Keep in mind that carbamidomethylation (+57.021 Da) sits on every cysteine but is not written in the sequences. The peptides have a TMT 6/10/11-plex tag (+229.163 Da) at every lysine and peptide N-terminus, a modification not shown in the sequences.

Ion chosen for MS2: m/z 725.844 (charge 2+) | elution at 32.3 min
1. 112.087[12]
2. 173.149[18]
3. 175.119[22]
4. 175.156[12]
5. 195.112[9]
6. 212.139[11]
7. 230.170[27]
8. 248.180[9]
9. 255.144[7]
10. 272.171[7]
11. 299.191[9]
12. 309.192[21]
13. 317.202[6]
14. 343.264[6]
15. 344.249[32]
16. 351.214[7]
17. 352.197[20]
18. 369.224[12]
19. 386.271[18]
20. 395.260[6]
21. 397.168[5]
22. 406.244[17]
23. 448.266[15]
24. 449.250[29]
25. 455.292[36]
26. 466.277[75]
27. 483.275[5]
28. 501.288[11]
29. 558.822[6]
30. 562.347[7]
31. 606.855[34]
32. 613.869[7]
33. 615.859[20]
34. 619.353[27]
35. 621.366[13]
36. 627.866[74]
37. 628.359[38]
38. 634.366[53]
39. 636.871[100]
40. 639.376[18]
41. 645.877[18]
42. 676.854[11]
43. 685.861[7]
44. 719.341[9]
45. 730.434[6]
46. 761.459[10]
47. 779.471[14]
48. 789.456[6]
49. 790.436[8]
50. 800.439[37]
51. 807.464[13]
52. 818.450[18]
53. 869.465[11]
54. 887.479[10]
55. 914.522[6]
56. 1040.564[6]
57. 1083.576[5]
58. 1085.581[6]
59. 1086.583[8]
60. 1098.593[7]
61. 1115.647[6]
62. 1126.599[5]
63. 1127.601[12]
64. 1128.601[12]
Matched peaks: 175.12 y1 +R, 272.17 y2 +P, 369.22 y3 +P, 466.28 y4 +P, 634.37 y6 +PA, 386.27 b1 +R, 255.14 y2-NH3, 351.21 y3-H2O, 352.20 y3-NH3, 448.27 y4-H2O, 449.25 y4-NH3, 800.44 y8-H3PO4, 455.29 b2-H3PO4, 719.34 b4-H3PO4, 676.85 precursor-H3PO4²⁺, 112.09 imm(R-NH3), 230.17 cleaved tag
Peptide: RS[Phospho]PS[Phospho]PAPPPR
Certainty: 99%
Modifications: phosphorylation on S2 and phosphorylation on S4; Calculated monoisotopic mass: 1449.6734 Da; Intensity explained: 36%; Protein: Serine/arginine repetitive matrix protein 1 (SRRM1, Q8IYB3); Residues: 559-568; Observed mass: 1449.673 Da; Order taken from the database: S2-S4, P5-A6

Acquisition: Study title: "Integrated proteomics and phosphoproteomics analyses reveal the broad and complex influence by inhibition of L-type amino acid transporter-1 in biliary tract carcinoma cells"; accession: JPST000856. Derived from Homo sapiens. The sample: strain: KKU-055; material: biliary tract cancer cells; extract: IMAC phosphopeptide enrichment. Cleaved with trypsin. Note that the instrument was Q Exactive.